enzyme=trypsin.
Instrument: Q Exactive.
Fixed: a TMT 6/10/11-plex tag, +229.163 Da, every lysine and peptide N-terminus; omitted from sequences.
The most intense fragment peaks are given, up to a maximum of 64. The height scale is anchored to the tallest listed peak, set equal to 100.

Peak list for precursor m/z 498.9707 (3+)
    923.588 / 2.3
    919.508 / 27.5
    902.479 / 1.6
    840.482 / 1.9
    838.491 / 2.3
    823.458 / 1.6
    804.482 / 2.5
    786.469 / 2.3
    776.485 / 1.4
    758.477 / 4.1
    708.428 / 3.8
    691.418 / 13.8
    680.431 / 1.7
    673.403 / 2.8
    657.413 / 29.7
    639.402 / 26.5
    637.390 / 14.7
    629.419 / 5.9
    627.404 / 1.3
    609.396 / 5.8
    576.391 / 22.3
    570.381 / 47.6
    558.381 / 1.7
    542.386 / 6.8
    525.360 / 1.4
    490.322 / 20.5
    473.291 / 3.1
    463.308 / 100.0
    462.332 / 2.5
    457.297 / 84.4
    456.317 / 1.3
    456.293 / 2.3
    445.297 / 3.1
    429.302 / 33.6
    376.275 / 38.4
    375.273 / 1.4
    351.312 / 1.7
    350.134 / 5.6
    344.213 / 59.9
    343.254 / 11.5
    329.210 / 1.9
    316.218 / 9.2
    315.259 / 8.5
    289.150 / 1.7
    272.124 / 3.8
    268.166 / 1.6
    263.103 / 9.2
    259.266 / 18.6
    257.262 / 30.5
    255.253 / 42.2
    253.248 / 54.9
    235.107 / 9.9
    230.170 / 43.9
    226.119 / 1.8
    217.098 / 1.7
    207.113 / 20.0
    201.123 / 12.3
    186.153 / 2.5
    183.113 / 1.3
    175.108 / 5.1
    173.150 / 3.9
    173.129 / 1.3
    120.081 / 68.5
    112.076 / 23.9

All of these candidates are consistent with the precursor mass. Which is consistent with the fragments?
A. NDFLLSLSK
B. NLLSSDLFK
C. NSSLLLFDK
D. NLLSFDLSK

D: NLLSFDLSK.

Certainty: 99%
Annotated peaks:
120.081,immonium F
173.129,LS-CO internal
183.113,LS-H2O internal
201.123,LS internal
207.113,SF-CO internal
217.098,SF-H2O internal
230.170,cleaved tag
235.107,SF internal
263.103,FD internal
316.218,a1
344.213,b1
350.134,SFD internal
376.275,y1
429.302,a2
445.297,y2-H2O
457.297,b2
463.308,y2
542.386,a3
558.381,y3-H2O
570.381,b3
576.391,y3
629.419,a4
639.402,b4-H2O
657.413,b4
673.403,y4-H2O
691.418,y4
776.485,a5
786.469,b5-H2O
804.482,b5
838.491,y5
902.479,b6-NH3
919.508,b6